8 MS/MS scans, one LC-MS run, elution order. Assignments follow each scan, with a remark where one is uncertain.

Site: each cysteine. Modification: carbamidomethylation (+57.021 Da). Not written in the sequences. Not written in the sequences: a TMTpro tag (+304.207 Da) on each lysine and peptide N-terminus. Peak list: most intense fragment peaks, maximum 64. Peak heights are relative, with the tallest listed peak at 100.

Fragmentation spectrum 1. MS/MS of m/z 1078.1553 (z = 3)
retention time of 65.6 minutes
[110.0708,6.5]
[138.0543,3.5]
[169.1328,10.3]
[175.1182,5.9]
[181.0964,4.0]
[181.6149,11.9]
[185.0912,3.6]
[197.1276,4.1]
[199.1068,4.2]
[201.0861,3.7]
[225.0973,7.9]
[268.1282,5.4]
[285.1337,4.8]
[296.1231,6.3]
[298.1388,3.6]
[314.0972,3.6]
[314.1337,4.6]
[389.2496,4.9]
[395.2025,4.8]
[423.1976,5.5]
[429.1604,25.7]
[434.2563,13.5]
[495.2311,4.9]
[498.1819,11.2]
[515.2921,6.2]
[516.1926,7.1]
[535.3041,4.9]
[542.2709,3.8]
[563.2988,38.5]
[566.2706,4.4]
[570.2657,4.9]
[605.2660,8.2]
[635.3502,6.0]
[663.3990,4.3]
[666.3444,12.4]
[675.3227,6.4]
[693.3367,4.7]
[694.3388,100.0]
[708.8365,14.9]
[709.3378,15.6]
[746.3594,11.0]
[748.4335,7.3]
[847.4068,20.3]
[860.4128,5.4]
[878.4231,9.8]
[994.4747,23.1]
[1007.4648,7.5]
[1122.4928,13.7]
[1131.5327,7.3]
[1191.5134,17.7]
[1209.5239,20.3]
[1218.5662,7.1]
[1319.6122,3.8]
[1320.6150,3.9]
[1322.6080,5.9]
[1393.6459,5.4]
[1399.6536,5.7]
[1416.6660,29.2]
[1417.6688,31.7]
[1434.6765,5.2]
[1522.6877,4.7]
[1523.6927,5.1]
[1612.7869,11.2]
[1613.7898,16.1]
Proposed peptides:
  EEMPSEDSLAEPVPTSHFTACGS[+79.9663]LTR, 95%
Theoretical neutral mass: 3231.4426 Da; Taxon: Homo sapiens; Observed mass: 3231.444 Da; Stretches of unproven order: P4-S5, P12-S23, L24-T25
Ion assignments:
175.1182: y1
389.2496: y3
434.2563: b1
563.2988: b2
694.3388: b3
878.4231: b5
1007.4648: b6
1122.4928: b7
1209.5239: b8
1322.6080: b9
1393.6459: b10
1522.6877: b11
515.2921: y5-H3PO4
675.3227: y6-H3PO4
746.3594: y7-H3PO4
847.4068: y8-H3PO4
994.4747: y9-H3PO4
1131.5327: y10-H3PO4
566.2706: y10-H3PO4(2+)
1218.5662: y11-H3PO4
1319.6122: y12-H3PO4
1416.6660: y13-H3PO4
708.8365: y13-H3PO4(2+)
1612.7869: y15-H3PO4
860.4128: b5-H2O
1191.5134: b8-H2O
535.3041: a2
666.3444: a3
169.1328: internal PV-CO
181.0964: internal PT-H2O
185.0912: internal PS
197.1276: internal PV
199.1068: internal PT
201.0861: internal AE
225.0973: internal SH
285.1337: internal HF
296.1231: internal PSE-H2O
298.1388: internal AEP
314.1337: internal PSE
423.1976: internal PTSH
429.1604: internal PSED
516.1926: internal PSEDS
570.2657: internal PTSHF
110.0708: imm H
709.3378: y13-H3PO4(2+) 13C
1320.6150: y12-H3PO4 13C
1417.6688: y13-H3PO4 13C
1523.6927: b11 13C
1613.7898: y15-H3PO4 13C

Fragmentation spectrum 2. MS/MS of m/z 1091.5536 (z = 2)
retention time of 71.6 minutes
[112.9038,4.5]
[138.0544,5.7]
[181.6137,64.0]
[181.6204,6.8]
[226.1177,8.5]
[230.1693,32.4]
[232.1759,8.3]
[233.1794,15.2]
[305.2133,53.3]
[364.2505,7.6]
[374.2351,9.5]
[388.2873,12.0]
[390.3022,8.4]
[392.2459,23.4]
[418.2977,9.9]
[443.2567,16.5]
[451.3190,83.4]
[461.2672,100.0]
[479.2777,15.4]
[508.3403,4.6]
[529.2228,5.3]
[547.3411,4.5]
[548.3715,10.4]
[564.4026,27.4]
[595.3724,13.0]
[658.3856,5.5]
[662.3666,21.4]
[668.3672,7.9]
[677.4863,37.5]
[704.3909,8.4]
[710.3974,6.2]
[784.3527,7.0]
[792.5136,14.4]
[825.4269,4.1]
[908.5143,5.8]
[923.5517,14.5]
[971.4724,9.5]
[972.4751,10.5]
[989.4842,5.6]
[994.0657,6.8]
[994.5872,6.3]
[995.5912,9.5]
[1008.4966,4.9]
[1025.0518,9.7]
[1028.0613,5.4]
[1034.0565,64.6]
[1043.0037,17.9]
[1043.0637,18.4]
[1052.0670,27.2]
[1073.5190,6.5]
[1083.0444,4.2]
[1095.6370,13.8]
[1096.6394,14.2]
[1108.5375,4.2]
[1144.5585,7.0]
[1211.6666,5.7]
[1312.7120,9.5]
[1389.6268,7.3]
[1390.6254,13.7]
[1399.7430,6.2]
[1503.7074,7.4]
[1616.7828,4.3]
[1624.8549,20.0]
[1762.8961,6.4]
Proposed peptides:
  SSPQS[+79.9663]TDTAMDLLK, 65%
  SSPQST[+79.9663]DTAMDLLK, 20%
  SS[+79.9663]PQSTDTAMDLLK, 10%
Localization is not certain.
Taxon: Homo sapiens; Observed mass: 2181.093 Da
Ion assignments for the first candidate:
451.3190: y1
564.4026: y2
677.4863: y3
792.5136: y4
923.5517: y5
994.5872: y6
1095.6370: y7
392.2459: b1
479.2777: b2
704.3909: b4
461.2672: b2-H2O
989.4842: b7-H3PO4
364.2505: a1
1083.0444: p-NH3(2+)
305.2133: intact tag
1096.6394: y7 13C

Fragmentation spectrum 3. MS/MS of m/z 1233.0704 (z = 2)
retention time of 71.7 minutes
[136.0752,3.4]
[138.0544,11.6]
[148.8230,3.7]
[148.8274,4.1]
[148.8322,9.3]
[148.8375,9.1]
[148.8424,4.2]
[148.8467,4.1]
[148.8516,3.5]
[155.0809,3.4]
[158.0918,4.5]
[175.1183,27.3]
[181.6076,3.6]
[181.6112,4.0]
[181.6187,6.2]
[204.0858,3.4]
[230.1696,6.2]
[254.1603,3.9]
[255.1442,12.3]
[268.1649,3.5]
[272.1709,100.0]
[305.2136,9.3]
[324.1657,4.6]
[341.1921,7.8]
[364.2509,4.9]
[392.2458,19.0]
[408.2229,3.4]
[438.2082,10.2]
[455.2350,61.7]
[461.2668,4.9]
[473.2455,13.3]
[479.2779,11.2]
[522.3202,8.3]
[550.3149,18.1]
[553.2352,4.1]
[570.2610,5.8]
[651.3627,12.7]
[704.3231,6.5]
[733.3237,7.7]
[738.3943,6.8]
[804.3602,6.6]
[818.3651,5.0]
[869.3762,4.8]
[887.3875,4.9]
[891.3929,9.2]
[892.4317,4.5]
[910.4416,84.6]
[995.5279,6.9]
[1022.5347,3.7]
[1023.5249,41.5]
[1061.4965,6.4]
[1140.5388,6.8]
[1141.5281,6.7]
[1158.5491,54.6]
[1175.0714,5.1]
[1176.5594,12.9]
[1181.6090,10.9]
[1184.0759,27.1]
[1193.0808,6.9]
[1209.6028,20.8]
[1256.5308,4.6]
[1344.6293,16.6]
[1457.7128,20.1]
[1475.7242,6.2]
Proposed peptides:
  SSATSGDIWPGLSAYDNS[+79.9663]PR, 99%
Theoretical neutral mass: 2464.1232 Da; Taxon: Homo sapiens; Observed mass: 2464.126 Da; Stretches of unproven order: G6-D7, P10-S18
Ion assignments:
175.1183: y1
272.1709: y2
1256.5308: y11
392.2458: b1
479.2779: b2
550.3149: b3
651.3627: b4
738.3943: b5
910.4416: b7
1023.5249: b8
1209.6028: b9
158.0918: y1-NH3
254.1603: y2-H2O
255.1442: y2-NH3
341.1921: y3-H3PO4
455.2350: y4-H3PO4
570.2610: y5-H3PO4
733.3237: y6-H3PO4
804.3602: y7-H3PO4
891.3929: y8-H3PO4
1061.4965: y10-H3PO4
1158.5491: y11-H3PO4
1344.6293: y12-H3PO4
1457.7128: y13-H3PO4
461.2668: b2-H2O
892.4317: b7-H2O
364.2509: a1
522.3202: a3
995.5279: a8
1181.6090: a9
1184.0759: p-H3PO4(2+)
155.0809: internal PG
268.1649: internal PGL
136.0752: imm Y
305.2136: intact tag

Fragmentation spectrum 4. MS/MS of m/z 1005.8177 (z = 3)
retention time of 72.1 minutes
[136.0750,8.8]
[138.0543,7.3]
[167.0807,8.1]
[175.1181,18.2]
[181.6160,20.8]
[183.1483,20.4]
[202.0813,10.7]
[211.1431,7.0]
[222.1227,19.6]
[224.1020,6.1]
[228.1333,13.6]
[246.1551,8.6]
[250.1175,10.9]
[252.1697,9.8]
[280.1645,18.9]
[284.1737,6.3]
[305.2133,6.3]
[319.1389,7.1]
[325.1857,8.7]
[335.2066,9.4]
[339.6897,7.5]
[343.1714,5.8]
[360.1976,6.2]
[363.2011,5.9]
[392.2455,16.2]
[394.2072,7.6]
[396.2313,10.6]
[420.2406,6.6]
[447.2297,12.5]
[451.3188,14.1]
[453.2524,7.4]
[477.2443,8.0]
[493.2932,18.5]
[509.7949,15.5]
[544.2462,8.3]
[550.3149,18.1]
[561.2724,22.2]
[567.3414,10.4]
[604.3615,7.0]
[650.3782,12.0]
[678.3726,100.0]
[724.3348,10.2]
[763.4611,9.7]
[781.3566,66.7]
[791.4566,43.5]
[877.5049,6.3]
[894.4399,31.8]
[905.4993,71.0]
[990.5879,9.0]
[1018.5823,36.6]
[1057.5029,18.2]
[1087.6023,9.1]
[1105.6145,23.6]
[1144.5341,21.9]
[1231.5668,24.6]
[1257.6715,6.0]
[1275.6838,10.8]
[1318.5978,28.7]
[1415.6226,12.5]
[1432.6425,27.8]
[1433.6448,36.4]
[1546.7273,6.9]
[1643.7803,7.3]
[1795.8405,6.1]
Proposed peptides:
  STGQLNLSTS[+79.9663]PINSSSYLGYNSNAR, 90%
  STGQLNLST[+79.9663]SPINSSSYLGYNSNAR, 5%
Localization is not certain.
Theoretical neutral mass: 3014.4307 Da; Taxon: Homo sapiens; Observed mass: 3014.431 Da; Stretches of unproven order: T9-I12
Ion assignments for the first candidate:
175.1181: y1
246.1551: y2
360.1976: y3
447.2297: y4
561.2724: y5
724.3348: y6
781.3566: y7
894.4399: y8
1057.5029: y9
1144.5341: y10
1231.5668: y11
1318.5978: y12
1432.6425: y13
392.2455: b1
493.2932: b2
550.3149: b3
678.3726: b4
791.4566: b5
905.4993: b6
1018.5823: b7
1105.6145: b8
343.1714: y3-NH3
544.2462: y5-NH3
1415.6226: y13-NH3
1087.6023: b8-H2O
1275.6838: b10-H3PO4
650.3782: a4
763.4611: a5
877.5049: a6
990.5879: a7
183.1483: internal PI-CO
202.0813: internal NS
211.1431: internal PI
228.1333: internal LN
325.1857: internal PIN
136.0750: imm Y
305.2133: intact tag
1433.6448: y13 13C

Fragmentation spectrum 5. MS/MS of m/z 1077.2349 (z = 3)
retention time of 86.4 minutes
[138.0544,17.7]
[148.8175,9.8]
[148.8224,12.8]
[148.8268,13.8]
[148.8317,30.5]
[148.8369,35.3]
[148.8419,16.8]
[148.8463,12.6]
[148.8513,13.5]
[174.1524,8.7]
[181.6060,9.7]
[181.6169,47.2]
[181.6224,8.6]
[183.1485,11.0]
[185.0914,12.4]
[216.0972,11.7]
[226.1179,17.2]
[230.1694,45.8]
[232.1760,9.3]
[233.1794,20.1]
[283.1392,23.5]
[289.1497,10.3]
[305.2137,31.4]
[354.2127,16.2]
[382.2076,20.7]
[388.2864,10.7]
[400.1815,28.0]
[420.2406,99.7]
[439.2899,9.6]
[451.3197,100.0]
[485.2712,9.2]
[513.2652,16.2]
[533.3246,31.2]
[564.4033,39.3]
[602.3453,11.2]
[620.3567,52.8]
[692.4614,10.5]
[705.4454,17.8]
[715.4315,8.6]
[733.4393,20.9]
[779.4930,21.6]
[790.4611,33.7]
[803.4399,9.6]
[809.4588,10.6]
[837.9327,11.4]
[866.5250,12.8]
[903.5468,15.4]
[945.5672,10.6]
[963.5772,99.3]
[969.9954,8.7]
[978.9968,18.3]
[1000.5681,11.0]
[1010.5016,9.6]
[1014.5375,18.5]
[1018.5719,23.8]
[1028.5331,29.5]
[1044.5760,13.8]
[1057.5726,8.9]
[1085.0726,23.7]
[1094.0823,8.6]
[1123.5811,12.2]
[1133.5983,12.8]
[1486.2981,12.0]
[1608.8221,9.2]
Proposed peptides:
  DLSLGLDDSRTNT[+79.9663]PQGVLPSSQLK, 60%
  DLSLGLDDS[+79.9663]RTNTPQGVLPSSQLK, 25%
  DLSLGLDDSRT[+79.9663]NTPQGVLPSSQLK, 10%
Localization is not certain.
Taxon: Homo sapiens; Observed mass: 3228.683 Da
Ion assignments for the first candidate:
451.3197: y1
564.4033: y2
692.4614: y3
779.4930: y4
866.5250: y5
963.5772: y6
420.2406: b1
533.3246: b2
620.3567: b3
733.4393: b4
790.4611: b5
903.5468: b6
1018.5719: b7
1133.5983: b8
945.5672: y6-H2O
1057.5726: y17-H3PO4(2+)
602.3453: b3-H2O
715.4315: b4-H2O
1000.5681: b7-H2O
837.9327: b13-H3PO4(2+)
978.9968: b16-H3PO4(2+)
1028.5331: b17-H3PO4(2+)
1085.0726: b18-H3PO4(2+)
705.4454: a4
1044.5760: p-H3PO4(3+)
185.0914: internal PS
216.0972: internal TN
226.1179: internal PQ
283.1392: internal PQG
382.2076: internal PQGV
400.1815: internal PSSQ
513.2652: internal PSSQL
305.2137: intact tag

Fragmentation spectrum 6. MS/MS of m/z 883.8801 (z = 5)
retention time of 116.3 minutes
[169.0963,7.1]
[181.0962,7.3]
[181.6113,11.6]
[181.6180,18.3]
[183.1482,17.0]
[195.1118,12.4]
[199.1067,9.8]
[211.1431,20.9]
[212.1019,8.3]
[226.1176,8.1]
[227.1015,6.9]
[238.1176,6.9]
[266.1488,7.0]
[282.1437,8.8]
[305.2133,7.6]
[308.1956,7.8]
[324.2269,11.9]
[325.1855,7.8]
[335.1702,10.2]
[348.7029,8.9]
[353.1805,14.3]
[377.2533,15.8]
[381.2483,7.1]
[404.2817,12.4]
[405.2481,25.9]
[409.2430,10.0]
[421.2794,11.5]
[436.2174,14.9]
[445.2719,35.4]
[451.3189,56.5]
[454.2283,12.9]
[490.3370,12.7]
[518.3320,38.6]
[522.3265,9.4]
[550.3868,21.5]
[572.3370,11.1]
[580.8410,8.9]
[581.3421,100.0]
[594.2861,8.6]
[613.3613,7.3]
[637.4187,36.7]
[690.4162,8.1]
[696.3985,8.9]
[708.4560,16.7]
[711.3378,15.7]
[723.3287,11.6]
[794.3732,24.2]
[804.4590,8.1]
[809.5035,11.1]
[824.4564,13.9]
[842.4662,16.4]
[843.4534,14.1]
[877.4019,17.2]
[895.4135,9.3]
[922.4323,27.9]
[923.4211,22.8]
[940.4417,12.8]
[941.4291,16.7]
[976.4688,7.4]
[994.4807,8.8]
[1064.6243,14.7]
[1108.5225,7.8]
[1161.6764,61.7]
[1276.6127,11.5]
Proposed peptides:
  AS[+79.9663]PATQPPPLLPPSATGPDATVGGPAPTPLLPPSATASVK, 90%
Theoretical neutral mass: 4414.3686 Da; Taxon: Homo sapiens; Observed mass: 4414.364 Da; Stretches of unproven order: A1-A4, T5-Q6, P7-L31, P33-A35
Ion assignments:
451.3189: y1
550.3868: y2
637.4187: y3
708.4560: y4
809.5035: y5
1064.6243: y8
1161.6764: y9
581.3421: y9(2+)
711.3378: b4
940.4417: b6
572.3370: y9-H2O(2+)
445.2719: b2-H3PO4
613.3613: b4-H3PO4
794.3732: b5-H2O
842.4662: b6-H3PO4
922.4323: b6-H2O
923.4211: b6-NH3
169.0963: internal PA
181.0962: internal PT-H2O
183.1482: internal PL-CO
195.1118: internal PP
199.1067: internal PT
211.1431: internal PL
212.1019: internal GGP
226.1176: internal QP
266.1488: internal PAP
282.1437: internal PPS
308.1956: internal PPL
324.2269: internal PLL
353.1805: internal PPSA
405.2481: internal PPPL
409.2430: internal PTPL
421.2794: internal PPLL
454.2283: internal PPSAT
518.3320: internal PPPLL
522.3265: internal PTPLL
305.2133: intact tag

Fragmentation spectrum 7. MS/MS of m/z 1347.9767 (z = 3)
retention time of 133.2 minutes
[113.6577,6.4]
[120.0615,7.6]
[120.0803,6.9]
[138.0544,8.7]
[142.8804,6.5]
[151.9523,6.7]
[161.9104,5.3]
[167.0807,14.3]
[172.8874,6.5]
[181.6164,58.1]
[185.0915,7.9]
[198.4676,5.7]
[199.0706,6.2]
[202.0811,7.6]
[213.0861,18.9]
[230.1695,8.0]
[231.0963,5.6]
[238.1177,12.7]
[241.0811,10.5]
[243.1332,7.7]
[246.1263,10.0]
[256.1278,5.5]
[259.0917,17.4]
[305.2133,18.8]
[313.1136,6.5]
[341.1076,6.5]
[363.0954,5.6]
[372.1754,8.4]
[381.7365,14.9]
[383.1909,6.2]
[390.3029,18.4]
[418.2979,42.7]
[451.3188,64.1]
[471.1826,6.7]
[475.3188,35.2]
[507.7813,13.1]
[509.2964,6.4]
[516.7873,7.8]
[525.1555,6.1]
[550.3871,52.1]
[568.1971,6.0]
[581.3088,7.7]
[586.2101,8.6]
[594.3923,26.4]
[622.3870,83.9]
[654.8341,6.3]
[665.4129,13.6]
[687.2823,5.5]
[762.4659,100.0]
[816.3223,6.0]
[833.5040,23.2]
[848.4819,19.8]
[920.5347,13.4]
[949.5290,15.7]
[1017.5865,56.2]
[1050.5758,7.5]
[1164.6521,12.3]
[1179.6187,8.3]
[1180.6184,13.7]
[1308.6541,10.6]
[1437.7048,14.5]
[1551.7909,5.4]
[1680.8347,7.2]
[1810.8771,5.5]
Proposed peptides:
  IGFPETTEEELEEIASENS[+79.9663]DCIFPSAPDVK, 50%
  IGFPETTEEELEEIAS[+79.9663]ENSDCIFPSAPDVK, 45%
Localization is not certain.
Taxon: Homo sapiens; Observed mass: 4040.908 Da
Ion assignments for the first candidate:
451.3188: y1
550.3871: y2
665.4129: y3
762.4659: y4
381.7365: y4(2+)
833.5040: y5
920.5347: y6
1017.5865: y7
509.2964: y7(2+)
1164.6521: y8
418.2979: b1
475.3188: b2
622.3870: b3
848.4819: b5
949.5290: b6
1050.5758: b7
1179.6187: b8
1308.6541: b9
1437.7048: b10
390.3029: a1
594.3923: a3
167.0807: internal PS-H2O
185.0915: internal PS
213.0861: internal PD
231.0963: internal ET
238.1177: internal PSA-H2O
241.0811: internal EE-H2O
243.1332: internal EL
256.1278: internal PSA
259.0917: internal EE
372.1754: internal EEL
383.1909: internal APDV
687.2823: internal PETTEE
120.0803: imm F
305.2133: intact tag

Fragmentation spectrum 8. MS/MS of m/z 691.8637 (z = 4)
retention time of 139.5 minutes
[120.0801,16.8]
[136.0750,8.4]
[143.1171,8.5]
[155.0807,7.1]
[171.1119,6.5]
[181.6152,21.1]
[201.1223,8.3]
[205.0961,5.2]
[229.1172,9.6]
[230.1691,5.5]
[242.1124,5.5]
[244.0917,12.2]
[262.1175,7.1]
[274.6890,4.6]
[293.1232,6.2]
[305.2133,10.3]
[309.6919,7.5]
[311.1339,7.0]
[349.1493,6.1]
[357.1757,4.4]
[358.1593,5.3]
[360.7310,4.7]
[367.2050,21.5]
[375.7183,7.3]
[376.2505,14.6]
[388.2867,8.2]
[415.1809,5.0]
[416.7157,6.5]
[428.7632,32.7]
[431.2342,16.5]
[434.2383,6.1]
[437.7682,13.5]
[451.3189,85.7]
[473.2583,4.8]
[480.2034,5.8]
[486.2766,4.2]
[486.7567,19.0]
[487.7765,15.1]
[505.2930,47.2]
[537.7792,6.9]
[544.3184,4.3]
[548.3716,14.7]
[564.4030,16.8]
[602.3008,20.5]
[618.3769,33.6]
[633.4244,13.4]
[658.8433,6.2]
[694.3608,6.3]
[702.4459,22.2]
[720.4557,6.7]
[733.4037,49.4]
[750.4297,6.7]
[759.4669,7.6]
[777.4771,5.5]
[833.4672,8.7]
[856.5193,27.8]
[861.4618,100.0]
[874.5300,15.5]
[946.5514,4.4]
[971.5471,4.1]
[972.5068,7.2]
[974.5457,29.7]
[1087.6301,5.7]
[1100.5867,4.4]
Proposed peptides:
  AELDQLLSGFGLEDPGSS[+79.9663]LK, 90%
  AELDQLLSGFGLEDPGS[+79.9663]SLK, 5%
Localization is not certain.
Theoretical neutral mass: 2763.4229 Da; Taxon: Homo sapiens; Observed mass: 2763.426 Da; Stretches of unproven order: S8-D14, P15-S18
Ion assignments for the first candidate:
451.3189: y1
564.4030: y2
972.5068: y6
486.7567: y6(2+)
376.2505: b1
505.2930: b2
618.3769: b3
733.4037: b4
861.4618: b5
974.5457: b6
1087.6301: b7
633.4244: y3-H3PO4
720.4557: y4-H3PO4
360.7310: y4-H3PO4(2+)
777.4771: y5-H3PO4
874.5300: y6-H3PO4
437.7682: y6-H3PO4(2+)
833.4672: a5
946.5514: a6
143.1171: internal GL-CO
155.0807: internal PG
171.1119: internal GL
201.1223: internal LS
205.0961: internal GF
229.1172: internal LD
242.1124: internal PGS
244.0917: internal DQ
262.1175: internal GFG
349.1493: internal SGFG
357.1757: internal LDQ
358.1593: internal ELD
415.1809: internal GLED
120.0801: imm F
305.2133: intact tag

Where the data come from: Organism: Homo sapiens. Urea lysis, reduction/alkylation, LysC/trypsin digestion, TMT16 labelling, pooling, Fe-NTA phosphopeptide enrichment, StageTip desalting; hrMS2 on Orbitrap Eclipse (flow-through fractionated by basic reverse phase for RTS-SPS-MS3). Experimental condition: strain: RPE1; material: cells; tmt mix: wild type and Cdh1 mutant, barasertib and untreated. Protease for the digest: trypsin. For these measurements the instrument was Orbitrap Eclipse and fragmentation was done by HCD.